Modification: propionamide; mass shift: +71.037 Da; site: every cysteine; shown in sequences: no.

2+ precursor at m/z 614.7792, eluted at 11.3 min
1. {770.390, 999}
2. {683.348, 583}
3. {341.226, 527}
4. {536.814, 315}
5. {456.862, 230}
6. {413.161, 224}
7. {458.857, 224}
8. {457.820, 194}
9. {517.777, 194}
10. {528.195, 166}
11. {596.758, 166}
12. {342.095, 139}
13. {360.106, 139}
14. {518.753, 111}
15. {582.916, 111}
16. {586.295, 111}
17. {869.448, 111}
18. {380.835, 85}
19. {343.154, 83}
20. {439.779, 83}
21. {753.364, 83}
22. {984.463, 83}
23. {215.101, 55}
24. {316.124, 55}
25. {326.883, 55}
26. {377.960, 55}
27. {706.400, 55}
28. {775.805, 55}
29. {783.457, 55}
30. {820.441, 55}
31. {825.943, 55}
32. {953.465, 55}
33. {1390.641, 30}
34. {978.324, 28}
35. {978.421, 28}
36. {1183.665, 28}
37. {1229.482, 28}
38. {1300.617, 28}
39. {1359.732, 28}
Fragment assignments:
y7: 770.390
y6: 683.348
b5-H2O: 528.195
b3-H2O: 342.095
b3: 360.106
y5: 586.295
y8: 869.448
y7-NH3: 753.364
y9: 984.463
int DV: 215.101
Proposed peptide: EDDVSPMNPPK
Confidence: very high, 99%
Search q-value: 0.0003 | Precursor neutral mass: 1227.544 Da | Residues the ladder does not order: E1-D2, M7-K11

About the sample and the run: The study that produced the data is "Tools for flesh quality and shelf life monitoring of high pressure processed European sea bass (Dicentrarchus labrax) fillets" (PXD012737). Biological source: Dicentrarchus labrax. The study tests how high pressure processing (600 MPa, 25 °C, 5 min) affects the quality and shelf life of European sea bass fillets stored at 2 °C, compared with unprocessed control fillets. Label-free SWATH-MS proteomics was run on pooled myofibrillar and sarcoplasmic protein extracts from control and processed fillets after short-term and long-term storage. Sample conditions: run type: pooled QC. Cleaved with trypsin. MS instrument: TripleTOF 5600.